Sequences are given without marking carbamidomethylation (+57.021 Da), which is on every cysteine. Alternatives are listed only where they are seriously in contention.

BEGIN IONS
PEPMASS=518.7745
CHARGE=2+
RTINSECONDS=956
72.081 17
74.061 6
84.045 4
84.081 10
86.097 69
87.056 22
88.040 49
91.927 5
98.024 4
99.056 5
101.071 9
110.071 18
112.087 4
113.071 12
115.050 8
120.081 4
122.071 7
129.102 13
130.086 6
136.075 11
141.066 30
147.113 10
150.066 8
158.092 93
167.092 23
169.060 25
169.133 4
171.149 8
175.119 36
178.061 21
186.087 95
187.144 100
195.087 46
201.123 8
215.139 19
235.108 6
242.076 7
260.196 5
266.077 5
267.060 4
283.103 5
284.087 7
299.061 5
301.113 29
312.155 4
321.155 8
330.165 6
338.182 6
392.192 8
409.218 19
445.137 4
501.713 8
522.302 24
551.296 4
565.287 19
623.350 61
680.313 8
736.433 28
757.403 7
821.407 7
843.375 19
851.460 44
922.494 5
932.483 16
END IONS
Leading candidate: NADITIAYR
Estimated probability: 99%
Precursor mass error: -0.4 ppm | Bond coverage: 8 of 8 | From protein: Glucose-1-phosphate adenylyltransferase, GlgD subunit (Cthe_3167, A3DK83) | Measured neutral mass: 1035.534 Da | Residues whose order the peaks leave open: none
Fragment assignments:
74.061 T immonium
86.097 L/I immonium
87.056 a1
88.040 D immonium
112.087 R-NH3 immonium
136.075 Y immonium
158.092 a2
169.060 b2-NH3
175.119 y1
186.087 b2
187.144 int IT-CO
215.139 int IT
235.108 int AY
283.103 b3-H2O
284.087 b3-NH3
301.113 b3
312.155 int DIT-H2O
321.155 y2-NH3
330.165 int DIT
338.182 y2
392.192 y3-NH3
409.218 y3
522.302 y4
623.350 y5
736.433 y6
851.460 y7
922.494 y8

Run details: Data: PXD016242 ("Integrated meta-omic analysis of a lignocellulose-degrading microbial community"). Sample details: organism: SEM1b microbial consortium (Ruminiclostridium thermocellum, Coprothermobacter proteolyticus, Methanothermobacter thermautotrophicus and others); material: cells from culture; medium: spruce cellulose medium; time: 18 h. Digestion was done with trypsin. Data were collected with HCD fragmentation on Q Exactive.